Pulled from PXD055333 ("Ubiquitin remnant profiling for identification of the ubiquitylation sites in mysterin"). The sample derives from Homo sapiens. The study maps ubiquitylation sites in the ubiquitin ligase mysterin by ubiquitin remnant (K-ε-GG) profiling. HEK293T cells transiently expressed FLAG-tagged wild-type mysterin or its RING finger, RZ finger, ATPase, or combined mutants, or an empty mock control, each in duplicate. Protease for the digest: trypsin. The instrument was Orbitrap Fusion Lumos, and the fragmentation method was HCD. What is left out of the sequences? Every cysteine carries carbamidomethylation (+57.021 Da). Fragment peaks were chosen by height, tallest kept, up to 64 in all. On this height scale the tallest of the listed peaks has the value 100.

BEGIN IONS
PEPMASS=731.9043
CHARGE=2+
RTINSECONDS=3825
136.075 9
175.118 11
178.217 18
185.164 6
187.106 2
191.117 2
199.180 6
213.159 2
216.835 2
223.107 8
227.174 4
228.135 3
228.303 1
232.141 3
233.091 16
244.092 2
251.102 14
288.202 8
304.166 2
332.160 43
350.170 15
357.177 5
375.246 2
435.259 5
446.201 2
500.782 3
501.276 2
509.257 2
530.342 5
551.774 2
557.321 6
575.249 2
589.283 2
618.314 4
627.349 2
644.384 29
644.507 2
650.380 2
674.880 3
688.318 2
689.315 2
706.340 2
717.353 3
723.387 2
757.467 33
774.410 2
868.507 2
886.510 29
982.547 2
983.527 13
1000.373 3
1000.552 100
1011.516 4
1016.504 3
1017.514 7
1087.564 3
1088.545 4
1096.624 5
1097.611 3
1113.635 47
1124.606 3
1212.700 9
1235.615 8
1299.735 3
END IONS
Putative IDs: {"YSVINEINK[GG]IR": 0.99}
Modifications: a diglycine remnant of ubiquitin on K9
Chemical formula: C64H107N19O20
Theoretical neutral mass: 1461.7940 Da
Mass error: +0.0 ppm
Matched intensity: 79%
Backbone bonds with an ion: 10 of 10
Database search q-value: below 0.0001
Taxon: Homo sapiens
Interpreted peaks: 136.075: imm(Y); 175.118: y1; 185.164: int. VI-CO; 187.106: int. SV; 213.159: int. VI; 223.107: a2; 228.135: int. IN; 233.091: b2-H2O; 244.092: int. NE; 251.102: b2; 288.202: y2; 332.160: b3-H2O; 350.170: b3; 357.177: int. INE; 500.782: y7++; 530.342: y3; 557.321: y8++; 644.384: y4; 689.315: b6-NH3; 706.340: b6; 723.387: parent-NH3++; 757.467: y5; 868.507: y6-H2O; 886.510: y6; 982.547: y7-H2O; 983.527: y7-NH3; 1000.552: y7; 1113.635: y8; 1212.700: y9; 1299.735: y10